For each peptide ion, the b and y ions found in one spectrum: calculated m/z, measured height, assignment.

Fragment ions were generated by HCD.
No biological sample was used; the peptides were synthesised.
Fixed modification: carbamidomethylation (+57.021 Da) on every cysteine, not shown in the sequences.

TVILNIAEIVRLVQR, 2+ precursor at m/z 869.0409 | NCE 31
175.12 100 y1
201.12 81 b2
303.18 16 y2
314.21 70 b3
427.29 22 b4
442.30 27 y7^2+
515.33 20 y4
541.33 23 b5
542.34 13 y9^2+
654.42 40 b6
712.44 37 y12^2+
768.98 20 y13^2+
883.58 24 y7
1066.65 86 b10
1083.66 20 y9
1196.75 11 y10
1222.75 16 b11
1310.79 14 y11
1434.90 13 b13
1562.96 45 b14

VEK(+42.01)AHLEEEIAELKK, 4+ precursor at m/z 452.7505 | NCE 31
147.11 14 y1
194.65 5 y3^2+
229.12 18 b2
259.17 1 y4^2+
275.21 24 y2
294.69 14 y5^2+
351.23 8 y6^2+
360.71 3 b6^2+
388.29 25 y3
399.22 5 b3
425.23 8 b7^2+
470.26 1 b4
489.75 20 b8^2+
517.33 40 y4
527.29 8 y13^3+
554.27 20 b9^2+
588.37 100 y5
601.34 3 y10^2+
607.32 7 b5
669.87 5 y11^2+
701.46 23 y6
705.39 9 y12^2+
720.40 4 b6
790.44 2 y13^2+
830.50 10 y7
849.45 8 b7
959.54 5 y8
978.49 18 b8
1088.58 4 y9
1107.53 24 b9
1201.67 1 y10

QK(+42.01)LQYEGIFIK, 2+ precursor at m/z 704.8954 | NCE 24
147.11 28 y1
260.20 23 y2
299.17 55 b2
407.27 59 y3
412.26 37 b3
445.22 1 b7^2+
499.27 5 y8^2+
501.77 5 b8^2+
520.35 6 y4
540.31 8 b4
555.81 18 y9^2+
575.30 4 b9^2+
577.37 45 y5
631.84 1 b10^2+
640.87 11 y10^2+
703.38 4 b5
706.41 50 y6
832.42 3 b6
869.48 98 y7
889.44 4 b7
997.54 77 y8
1002.53 9 b8
1110.62 100 y9
1149.59 5 b9
1262.68 3 b10
1280.72 4 y10

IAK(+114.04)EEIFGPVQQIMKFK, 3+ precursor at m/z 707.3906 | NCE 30
147.11 47 y1
185.13 31 b2
294.18 34 y2
422.28 16 y3
427.27 50 b3
553.32 32 y4
556.31 13 b4
559.82 55 y9^2+
588.33 59 y10^2+
661.87 57 y11^2+
666.40 28 y5
685.35 36 b5
718.41 39 y12^2+
782.93 38 y13^2+
794.46 36 y6
798.44 32 b6
847.45 100 y14^2+
922.52 64 y7
945.50 33 b7
968.52 90 y15^2+
1002.53 41 b8
1004.04 78 y16^2+
1118.64 29 y9
1175.66 51 y10
1322.73 17 y11

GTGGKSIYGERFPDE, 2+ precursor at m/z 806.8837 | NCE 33
148.06 4 y1
159.08 5 b2
216.10 2 b3
263.09 3 y2
273.12 9 b4
360.14 27 y3
401.21 17 b5
488.25 20 b6
507.21 8 y4
553.78 6 b11^2+
601.33 14 b7
627.32 6 b12^2+
663.31 16 y5
670.83 10 y11^2+
675.84 2 b13^2+
699.34 5 y12^2+
727.85 11 y13^2+
733.36 17 b14^2+
764.39 6 b8
778.37 4 y14^2+
792.35 6 y6
849.37 57 y7
950.46 2 b10
1012.44 94 y8
1106.56 5 b11
1125.52 39 y9
1212.55 100 y10
1253.63 4 b12
1340.65 5 y11
1397.67 3 y12
1454.69 6 y13

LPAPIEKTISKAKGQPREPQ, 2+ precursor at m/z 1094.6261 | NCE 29
626.33 17 y5
954.04 100 y17^2+
973.07 33 b18^2+
989.56 33 y18^2+
1010.54 17 y9
1038.08 50 y19^2+
1225.66 17 y11
1439.80 17 y13